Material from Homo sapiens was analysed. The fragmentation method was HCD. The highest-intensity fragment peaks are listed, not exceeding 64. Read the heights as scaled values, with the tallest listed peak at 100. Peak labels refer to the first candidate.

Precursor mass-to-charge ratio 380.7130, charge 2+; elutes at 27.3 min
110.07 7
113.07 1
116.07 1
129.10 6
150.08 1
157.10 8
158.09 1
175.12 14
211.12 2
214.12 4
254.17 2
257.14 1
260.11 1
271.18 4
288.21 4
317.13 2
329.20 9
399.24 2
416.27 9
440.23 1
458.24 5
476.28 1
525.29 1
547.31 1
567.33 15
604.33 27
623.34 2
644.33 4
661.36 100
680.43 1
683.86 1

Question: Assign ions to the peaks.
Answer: 175.12 -> y1 +R, 288.21 -> y2 +L, 416.27 -> y3 +Q, 547.31 -> y4 +M, 604.33 -> y5 +G, 661.36 -> y6 +G, 157.10 -> b2 +VG, 214.12 -> b3 +G, 158.09 -> y1-NH3, 271.18 -> y2-NH3, 399.24 -> y3-NH3, 644.33 -> y6-NH3, 129.10 -> a2, 260.11 -> MQ internal, 317.13 -> GMQ internal

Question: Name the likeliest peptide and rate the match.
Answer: VGGMQLR (very high)

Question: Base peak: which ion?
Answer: The m/z 661.36 peak is y6, meaning the last 6 residues (GGMQLR), charge 1+.

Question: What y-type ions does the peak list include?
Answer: y1, y2, y3, y4, y5 and y6.